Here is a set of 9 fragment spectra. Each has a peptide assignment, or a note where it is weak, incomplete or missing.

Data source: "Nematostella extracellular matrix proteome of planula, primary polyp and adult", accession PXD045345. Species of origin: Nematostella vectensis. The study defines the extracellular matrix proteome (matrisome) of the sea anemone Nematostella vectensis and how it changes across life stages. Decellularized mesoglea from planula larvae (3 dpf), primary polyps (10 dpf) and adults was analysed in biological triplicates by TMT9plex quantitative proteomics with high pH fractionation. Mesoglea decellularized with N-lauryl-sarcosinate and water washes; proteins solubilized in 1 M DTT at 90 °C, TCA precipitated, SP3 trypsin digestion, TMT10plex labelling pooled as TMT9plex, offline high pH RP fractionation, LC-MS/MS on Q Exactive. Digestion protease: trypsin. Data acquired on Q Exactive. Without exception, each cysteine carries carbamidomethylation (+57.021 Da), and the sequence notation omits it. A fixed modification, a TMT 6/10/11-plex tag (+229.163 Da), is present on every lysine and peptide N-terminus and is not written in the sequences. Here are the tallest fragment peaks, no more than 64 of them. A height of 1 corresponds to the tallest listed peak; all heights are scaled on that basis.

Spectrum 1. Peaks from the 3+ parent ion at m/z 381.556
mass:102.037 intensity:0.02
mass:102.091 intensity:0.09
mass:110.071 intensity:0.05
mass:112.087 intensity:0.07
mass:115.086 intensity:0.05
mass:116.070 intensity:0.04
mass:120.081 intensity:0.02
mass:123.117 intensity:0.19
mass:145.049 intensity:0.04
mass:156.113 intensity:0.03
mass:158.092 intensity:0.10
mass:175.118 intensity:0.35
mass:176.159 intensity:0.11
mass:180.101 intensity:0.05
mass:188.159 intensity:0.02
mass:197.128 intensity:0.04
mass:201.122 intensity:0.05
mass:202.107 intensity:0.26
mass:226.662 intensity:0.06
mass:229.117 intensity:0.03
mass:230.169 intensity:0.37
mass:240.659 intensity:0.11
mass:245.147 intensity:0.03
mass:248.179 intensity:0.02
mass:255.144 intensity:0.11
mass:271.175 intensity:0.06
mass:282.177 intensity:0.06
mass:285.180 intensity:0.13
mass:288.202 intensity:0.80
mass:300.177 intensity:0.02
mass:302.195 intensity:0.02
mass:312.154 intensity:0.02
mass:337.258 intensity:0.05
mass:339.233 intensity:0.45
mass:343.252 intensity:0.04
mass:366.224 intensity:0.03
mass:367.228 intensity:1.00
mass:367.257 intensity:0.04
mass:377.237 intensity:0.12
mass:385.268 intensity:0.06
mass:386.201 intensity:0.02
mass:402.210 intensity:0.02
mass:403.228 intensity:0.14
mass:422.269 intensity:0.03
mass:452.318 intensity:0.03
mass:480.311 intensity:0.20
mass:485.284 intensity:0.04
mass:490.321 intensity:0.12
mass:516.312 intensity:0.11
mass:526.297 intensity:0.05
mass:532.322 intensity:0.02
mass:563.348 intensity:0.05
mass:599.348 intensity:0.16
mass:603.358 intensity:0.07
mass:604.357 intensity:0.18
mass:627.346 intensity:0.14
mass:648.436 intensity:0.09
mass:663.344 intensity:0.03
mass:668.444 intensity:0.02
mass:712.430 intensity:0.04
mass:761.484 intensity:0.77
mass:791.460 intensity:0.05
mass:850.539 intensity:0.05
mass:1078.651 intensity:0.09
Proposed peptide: HLM[Oxidation]LDLR (probable, 95%)
Fragment annotation: b1 at 367.228, y2 at 288.202, a1 at 339.233, tag ion at 230.169, y1 at 175.118, b2 at 480.311, a3 at 599.348, y3 at 403.228, b3 at 627.346, y4 at 516.312, b2^2 at 240.659, y1-17 at 158.092, immonium R-17 at 112.087, y2-17 at 271.175, immonium H at 110.071, internal-LD-28 at 201.122, b5-64 at 791.460, b3-64 at 563.348, y6-64 at 712.430, a2 at 452.318, internal-LD at 229.117, y5 at 663.344, y3-17 at 386.201

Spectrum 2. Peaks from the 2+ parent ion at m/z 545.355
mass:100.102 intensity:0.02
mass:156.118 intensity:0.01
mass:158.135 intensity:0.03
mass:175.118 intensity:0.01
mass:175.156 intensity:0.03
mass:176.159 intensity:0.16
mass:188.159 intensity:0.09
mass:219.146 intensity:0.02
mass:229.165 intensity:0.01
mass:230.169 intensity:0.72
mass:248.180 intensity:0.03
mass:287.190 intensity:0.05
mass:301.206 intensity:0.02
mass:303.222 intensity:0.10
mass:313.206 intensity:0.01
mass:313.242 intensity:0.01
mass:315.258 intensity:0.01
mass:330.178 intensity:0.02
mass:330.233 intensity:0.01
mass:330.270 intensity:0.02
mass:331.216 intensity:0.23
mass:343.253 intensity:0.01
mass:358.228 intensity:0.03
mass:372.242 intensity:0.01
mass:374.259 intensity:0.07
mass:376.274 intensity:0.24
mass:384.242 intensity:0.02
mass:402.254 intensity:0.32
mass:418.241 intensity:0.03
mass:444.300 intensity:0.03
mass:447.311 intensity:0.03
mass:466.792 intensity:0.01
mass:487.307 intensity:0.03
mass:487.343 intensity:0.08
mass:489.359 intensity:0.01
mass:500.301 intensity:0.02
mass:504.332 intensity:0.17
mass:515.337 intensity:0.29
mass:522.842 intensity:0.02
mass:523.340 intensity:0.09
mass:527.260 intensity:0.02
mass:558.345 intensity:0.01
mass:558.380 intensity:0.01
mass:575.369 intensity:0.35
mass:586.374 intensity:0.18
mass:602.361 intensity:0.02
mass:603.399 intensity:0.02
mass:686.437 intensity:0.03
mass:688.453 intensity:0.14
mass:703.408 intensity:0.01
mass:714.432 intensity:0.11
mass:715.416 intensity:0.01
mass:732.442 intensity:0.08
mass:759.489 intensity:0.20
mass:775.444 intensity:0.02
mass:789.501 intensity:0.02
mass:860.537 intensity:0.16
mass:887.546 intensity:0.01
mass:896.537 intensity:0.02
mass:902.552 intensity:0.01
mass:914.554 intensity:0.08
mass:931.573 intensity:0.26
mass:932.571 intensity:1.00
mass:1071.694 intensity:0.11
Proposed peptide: TIAAGAK (likely, 80%) or TLAAGAK (unlikely, 10%)
Leucine and isoleucine cannot be told apart here.
Fragment annotation (top candidate): tag ion at 230.169, y4 at 575.369, b3 at 515.337, y1 at 376.274, b1 at 331.216, y6 at 759.489, b4 at 586.374, y3 at 504.332, b6 at 714.432, a1 at 303.222, a3 at 487.343, y3-17 at 487.307, b2 at 444.300, a6 at 686.437, y2 at 447.311, a4 at 558.380, y4-17 at 558.345

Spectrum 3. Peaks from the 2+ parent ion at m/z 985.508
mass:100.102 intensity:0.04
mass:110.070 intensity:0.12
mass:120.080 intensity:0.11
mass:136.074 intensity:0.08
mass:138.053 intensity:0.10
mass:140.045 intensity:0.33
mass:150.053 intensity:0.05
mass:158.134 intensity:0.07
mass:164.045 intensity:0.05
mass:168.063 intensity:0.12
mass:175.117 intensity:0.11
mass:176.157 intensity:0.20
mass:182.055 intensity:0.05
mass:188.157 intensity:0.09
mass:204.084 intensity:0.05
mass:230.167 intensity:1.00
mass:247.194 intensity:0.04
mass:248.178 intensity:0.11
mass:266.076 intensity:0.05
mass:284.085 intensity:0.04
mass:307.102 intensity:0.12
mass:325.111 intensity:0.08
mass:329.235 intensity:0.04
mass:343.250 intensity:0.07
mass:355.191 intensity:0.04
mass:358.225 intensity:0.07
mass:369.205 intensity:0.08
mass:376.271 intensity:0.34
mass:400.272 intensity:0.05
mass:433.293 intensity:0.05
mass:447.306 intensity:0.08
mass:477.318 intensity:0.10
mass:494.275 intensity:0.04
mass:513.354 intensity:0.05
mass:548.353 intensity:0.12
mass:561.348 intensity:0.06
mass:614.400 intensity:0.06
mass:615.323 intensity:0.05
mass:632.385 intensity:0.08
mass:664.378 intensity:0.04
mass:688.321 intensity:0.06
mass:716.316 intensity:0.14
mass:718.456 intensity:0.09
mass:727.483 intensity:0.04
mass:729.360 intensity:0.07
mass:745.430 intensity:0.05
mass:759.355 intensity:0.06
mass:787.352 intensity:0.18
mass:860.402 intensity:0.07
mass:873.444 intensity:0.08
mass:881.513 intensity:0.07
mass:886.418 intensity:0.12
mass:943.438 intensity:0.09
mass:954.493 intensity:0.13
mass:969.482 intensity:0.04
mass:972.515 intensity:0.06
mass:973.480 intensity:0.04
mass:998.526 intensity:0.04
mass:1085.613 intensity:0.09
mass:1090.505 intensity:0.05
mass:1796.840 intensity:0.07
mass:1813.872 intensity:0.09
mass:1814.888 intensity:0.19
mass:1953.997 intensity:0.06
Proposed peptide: QGAENMLAMYANAK (probable, 90%)
Fragment annotation: tag ion at 230.167, y1 at 376.271, y2 at 447.306, immonium Y at 136.074, y4 at 632.385, b5 at 729.360, b1 at 358.225, b6 at 860.402, y3 at 561.348, b4 at 615.323, b7 at 973.480

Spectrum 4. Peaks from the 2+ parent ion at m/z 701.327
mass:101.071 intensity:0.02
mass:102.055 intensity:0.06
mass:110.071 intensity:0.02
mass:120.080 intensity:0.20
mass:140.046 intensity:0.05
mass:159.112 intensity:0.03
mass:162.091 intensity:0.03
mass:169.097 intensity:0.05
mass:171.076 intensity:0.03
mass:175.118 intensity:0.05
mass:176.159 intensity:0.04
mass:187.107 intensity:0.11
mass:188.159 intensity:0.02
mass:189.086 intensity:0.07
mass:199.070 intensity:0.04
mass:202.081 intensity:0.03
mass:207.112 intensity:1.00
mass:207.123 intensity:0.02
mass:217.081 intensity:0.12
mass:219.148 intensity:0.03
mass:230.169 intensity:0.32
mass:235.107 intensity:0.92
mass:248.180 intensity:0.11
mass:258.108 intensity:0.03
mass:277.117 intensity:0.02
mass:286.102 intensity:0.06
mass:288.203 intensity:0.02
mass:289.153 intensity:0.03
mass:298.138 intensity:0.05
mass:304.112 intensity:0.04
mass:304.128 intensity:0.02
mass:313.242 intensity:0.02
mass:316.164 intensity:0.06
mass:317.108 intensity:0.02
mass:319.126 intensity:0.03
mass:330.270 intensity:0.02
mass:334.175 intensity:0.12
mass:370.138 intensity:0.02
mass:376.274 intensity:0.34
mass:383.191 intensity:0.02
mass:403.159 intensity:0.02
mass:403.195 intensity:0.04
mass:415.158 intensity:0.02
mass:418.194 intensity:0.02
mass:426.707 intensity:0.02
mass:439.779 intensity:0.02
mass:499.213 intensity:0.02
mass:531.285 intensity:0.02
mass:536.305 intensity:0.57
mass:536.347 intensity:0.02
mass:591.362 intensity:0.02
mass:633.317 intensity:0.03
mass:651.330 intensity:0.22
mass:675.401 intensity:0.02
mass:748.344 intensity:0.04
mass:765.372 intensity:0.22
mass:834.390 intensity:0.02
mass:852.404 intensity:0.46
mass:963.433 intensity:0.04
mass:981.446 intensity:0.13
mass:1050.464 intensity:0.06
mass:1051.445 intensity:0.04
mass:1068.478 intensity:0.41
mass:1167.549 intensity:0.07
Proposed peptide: no peptide assigned

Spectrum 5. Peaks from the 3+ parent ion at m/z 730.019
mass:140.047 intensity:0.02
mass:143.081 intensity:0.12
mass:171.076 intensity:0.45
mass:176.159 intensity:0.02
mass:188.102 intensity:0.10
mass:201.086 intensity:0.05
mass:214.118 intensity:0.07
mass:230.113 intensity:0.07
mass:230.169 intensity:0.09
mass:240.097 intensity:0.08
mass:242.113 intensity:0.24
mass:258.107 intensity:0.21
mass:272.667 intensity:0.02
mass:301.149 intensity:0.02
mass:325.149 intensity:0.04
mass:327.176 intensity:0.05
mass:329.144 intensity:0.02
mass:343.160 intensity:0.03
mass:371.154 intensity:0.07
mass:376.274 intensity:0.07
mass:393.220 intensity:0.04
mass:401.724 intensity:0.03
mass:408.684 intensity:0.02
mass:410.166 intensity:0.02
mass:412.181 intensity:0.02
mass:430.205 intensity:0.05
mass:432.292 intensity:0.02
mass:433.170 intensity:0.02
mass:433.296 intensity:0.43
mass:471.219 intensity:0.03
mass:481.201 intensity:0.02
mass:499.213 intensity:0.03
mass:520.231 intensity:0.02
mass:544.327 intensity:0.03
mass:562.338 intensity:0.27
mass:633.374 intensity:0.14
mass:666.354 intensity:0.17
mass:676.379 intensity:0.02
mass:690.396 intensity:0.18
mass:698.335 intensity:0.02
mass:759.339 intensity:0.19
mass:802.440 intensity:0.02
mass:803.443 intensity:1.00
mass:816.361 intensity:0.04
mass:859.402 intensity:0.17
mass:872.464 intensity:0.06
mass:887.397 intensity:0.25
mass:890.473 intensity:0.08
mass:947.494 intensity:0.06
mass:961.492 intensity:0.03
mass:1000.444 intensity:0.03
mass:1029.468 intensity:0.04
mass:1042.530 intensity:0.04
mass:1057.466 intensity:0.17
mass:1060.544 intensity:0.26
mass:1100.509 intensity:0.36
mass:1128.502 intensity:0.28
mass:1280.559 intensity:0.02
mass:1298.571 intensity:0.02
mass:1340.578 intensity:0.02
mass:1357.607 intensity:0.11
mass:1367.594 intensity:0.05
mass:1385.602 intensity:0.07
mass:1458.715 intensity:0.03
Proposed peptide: no peptide assigned

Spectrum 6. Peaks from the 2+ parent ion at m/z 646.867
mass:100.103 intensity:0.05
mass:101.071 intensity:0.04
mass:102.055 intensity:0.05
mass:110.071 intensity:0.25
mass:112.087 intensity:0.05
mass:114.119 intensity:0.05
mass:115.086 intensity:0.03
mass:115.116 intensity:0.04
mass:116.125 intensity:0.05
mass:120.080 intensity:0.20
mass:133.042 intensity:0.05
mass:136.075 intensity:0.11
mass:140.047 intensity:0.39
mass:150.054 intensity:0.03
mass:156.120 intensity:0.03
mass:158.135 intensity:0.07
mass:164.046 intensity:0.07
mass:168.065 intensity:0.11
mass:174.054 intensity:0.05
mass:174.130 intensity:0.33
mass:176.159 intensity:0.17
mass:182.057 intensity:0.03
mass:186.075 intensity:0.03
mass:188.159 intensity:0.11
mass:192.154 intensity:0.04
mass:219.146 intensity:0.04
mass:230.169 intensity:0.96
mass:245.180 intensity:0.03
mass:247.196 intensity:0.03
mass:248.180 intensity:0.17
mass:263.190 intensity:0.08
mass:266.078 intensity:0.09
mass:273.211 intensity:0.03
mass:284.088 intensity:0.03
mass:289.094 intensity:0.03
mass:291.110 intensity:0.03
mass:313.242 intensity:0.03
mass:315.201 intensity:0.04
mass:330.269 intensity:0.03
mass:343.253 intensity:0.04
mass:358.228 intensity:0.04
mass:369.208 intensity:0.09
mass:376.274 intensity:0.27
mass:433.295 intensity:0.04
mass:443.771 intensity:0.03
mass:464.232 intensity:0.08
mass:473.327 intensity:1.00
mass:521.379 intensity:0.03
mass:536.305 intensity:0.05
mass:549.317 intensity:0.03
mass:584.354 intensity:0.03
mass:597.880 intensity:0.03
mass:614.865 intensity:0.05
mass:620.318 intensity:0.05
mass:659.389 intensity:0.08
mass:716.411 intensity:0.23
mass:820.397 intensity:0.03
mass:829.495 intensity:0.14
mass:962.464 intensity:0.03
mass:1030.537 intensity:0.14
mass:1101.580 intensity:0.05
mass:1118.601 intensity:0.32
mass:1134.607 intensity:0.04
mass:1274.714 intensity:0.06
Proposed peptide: M[Oxidation]SLNEPK (possible, 40%) or another sequence or form (possible, 60%)
Fragment annotation: y2 at 473.327, tag ion at 230.169, y1 at 376.274, y4 at 716.411, y5 at 829.495, b2 at 464.232, immonium E at 102.055, parent-64^2 at 614.865, b5 at 820.397, y3-18 at 584.354

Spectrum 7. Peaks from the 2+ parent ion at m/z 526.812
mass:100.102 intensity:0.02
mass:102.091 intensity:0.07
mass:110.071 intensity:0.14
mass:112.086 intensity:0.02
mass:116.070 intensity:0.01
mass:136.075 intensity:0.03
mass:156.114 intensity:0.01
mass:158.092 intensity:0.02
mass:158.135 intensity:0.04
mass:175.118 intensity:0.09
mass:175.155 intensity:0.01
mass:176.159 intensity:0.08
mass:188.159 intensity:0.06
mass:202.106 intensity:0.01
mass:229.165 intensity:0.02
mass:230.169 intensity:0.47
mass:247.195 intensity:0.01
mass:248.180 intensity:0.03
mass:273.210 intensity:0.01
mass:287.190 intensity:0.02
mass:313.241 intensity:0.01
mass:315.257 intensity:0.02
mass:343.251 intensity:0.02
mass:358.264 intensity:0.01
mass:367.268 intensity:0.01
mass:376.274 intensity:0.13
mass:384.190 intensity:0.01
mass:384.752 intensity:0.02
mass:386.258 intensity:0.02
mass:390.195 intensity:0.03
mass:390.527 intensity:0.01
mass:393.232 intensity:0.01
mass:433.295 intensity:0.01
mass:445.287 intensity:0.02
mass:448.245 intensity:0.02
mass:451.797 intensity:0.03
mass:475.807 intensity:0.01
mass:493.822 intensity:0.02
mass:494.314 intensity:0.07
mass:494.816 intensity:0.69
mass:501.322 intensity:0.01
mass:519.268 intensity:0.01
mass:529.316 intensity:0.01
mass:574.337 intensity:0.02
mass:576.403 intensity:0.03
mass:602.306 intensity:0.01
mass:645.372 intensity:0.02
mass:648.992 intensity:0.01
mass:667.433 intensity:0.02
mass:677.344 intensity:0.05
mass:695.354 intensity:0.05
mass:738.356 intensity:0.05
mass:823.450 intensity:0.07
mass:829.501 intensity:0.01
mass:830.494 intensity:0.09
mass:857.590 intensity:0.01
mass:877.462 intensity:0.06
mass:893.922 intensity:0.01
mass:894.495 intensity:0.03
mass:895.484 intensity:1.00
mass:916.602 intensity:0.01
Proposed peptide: not identified

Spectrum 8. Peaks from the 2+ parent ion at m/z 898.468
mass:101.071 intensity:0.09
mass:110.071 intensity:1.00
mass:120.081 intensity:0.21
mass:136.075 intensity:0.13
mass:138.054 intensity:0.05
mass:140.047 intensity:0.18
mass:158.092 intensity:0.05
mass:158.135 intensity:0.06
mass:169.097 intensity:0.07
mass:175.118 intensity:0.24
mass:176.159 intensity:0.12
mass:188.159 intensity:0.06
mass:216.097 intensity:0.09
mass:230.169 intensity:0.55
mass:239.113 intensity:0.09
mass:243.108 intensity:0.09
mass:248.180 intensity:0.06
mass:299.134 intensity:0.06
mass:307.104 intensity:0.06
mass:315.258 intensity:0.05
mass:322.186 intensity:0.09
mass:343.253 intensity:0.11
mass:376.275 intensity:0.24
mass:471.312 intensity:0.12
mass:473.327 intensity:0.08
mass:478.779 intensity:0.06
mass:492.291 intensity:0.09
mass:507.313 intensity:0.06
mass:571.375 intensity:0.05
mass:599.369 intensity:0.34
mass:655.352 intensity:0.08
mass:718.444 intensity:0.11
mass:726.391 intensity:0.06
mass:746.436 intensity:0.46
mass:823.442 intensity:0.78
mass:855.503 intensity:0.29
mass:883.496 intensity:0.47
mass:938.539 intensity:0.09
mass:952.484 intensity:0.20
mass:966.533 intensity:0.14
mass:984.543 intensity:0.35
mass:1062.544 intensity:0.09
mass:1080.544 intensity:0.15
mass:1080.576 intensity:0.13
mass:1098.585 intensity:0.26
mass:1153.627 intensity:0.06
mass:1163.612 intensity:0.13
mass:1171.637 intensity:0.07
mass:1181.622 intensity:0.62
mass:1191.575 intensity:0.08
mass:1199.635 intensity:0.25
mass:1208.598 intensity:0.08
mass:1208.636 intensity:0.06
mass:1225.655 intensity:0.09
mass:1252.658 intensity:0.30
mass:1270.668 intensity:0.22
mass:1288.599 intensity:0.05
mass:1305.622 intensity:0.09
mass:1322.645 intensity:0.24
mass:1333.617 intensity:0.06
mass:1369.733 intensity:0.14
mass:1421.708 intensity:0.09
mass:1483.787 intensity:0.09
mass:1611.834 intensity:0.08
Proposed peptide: no reliable match

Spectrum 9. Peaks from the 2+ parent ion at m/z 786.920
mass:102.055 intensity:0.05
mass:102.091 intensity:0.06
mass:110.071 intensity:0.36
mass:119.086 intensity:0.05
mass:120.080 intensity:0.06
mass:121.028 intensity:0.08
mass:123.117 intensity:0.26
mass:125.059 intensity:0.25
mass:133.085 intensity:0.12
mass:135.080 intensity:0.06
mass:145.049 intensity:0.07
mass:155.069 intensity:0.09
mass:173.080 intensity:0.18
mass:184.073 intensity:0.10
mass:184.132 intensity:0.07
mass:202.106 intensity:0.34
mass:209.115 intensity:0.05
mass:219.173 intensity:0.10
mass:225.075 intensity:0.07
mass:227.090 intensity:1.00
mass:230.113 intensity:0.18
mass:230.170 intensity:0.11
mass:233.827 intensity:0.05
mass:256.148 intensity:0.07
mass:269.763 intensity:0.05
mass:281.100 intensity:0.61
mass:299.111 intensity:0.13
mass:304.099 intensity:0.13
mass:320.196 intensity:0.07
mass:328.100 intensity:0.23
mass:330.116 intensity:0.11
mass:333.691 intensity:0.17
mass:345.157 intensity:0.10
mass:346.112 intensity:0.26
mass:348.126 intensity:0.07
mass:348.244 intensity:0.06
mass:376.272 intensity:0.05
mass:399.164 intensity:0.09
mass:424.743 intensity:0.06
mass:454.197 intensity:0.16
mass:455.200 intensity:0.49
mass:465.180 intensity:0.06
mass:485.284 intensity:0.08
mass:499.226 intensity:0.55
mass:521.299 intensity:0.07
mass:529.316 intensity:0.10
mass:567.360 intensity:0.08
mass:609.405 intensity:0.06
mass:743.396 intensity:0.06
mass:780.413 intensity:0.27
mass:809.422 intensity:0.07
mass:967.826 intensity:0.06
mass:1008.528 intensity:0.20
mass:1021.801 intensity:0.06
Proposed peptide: no confident match